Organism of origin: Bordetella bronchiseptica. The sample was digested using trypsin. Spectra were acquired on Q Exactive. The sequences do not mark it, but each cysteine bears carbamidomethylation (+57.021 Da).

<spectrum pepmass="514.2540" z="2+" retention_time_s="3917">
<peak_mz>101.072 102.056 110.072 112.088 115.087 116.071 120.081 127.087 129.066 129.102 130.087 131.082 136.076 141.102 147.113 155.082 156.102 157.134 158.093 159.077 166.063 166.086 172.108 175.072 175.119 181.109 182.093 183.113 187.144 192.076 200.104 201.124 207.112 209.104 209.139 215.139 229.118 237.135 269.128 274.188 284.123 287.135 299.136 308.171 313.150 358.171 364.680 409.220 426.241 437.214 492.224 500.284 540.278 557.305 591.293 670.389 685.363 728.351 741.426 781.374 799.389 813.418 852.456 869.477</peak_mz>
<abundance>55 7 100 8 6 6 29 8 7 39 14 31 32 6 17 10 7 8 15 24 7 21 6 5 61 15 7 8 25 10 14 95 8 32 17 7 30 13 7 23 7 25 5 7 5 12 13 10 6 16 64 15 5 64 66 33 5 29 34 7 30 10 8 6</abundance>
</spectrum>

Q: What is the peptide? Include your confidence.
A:
1) DIAHVGMER - very high

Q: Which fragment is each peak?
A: y(1) = 175.119; y(4) = 492.224; y(5) = 591.293; y(6) = 728.351; y(6)²⁺ = 364.680; y(7) = 799.389; b(2) = 229.118; b(4) = 437.214; y(1)-NH3 = 158.093; y(2)-NH3 = 287.135; y(7)-H2O = 781.374; a(2) = 201.124; a(4) = 409.220; internal AH-CO = 181.109; internal AH = 209.104; internal HV-CO = 209.139; internal HV = 237.135; internal AHV = 308.171; Imm-E = 102.056; Imm-H = 110.072; Imm-R-NH3 = 112.088
Further peaks fit a co-eluting peptide: SAQALGPEVR/2 at m/z 514.28, with b(2) = 159.077; y(2) = 274.188; b(4) = 358.171; y(4) = 500.284; y(5) = 557.305; y(6) = 670.389; y(7) = 741.426